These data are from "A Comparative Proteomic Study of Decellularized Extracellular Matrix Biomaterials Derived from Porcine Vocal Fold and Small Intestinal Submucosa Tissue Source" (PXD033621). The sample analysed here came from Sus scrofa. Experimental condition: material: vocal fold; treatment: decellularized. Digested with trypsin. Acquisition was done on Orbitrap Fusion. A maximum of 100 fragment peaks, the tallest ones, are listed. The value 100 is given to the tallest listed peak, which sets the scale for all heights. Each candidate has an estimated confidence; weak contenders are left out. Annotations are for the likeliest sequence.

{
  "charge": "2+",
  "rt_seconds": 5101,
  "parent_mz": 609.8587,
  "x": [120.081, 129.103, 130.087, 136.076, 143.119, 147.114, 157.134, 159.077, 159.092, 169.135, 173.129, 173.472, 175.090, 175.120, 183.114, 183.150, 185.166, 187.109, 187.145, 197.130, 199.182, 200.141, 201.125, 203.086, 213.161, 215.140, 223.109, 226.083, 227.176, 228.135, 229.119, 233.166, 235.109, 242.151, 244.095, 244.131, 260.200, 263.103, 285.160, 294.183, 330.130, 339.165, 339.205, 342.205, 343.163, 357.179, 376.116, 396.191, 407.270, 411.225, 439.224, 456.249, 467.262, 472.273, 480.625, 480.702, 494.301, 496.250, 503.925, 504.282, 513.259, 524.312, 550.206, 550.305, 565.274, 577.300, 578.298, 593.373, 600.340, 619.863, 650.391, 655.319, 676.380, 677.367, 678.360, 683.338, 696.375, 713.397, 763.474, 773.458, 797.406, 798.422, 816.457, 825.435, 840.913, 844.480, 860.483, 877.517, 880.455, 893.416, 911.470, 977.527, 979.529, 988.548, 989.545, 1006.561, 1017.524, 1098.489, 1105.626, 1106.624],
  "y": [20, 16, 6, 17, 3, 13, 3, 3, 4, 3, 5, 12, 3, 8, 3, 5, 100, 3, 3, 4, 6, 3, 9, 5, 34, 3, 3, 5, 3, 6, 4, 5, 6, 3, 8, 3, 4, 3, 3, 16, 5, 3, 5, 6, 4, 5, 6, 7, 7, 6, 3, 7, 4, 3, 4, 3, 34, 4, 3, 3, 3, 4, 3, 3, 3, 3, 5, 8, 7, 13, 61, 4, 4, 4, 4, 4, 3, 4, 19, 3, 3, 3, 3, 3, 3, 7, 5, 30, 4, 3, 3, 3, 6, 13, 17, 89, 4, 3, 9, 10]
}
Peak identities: 147.114 [y1], 294.183 [y2], 407.270 [y3], 494.301 [y4], 593.373 [y5], 650.391 [y6], 763.474 [y7], 877.517 [y8], 1006.561 [y9], 1105.626 [y10], 213.161 [b2], 342.205 [b3], 456.249 [b4], 129.103 [y1-H2O], 130.087 [y1-NH3], 860.483 [y8-NH3], 988.548 [y9-H2O], 989.545 [y9-NH3], 439.224 [b4-NH3], 185.166 [a2], 173.129 [int(SL-CO)], 183.114 [int(SL-H2O)], 187.109 [int(VS)], 200.141 [int(NL-CO)], 201.125 [int(SL)], 226.083 [int(EN-H2O)], 228.135 [int(NL)], 229.119 [int(VE)], 244.095 [int(EN)], 244.131 [int(GVS)], 285.160 [int(NLG)], 343.163 [int(VEN)], 357.179 [int(ENL)], 120.081 [Imm-F], 1106.624 [y10 13C]
Proposed peptide: LVENLGVSLFK - 99%
Chemical formula: C57H95N13O16
Monoisotopic mass: 1217.7020 Da
Precursor mass error: +0.7 ppm
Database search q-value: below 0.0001
Protein: BPI fold containing family A member 2 (BPIFA2, A0A8D2A281)
Protein positions: 219-229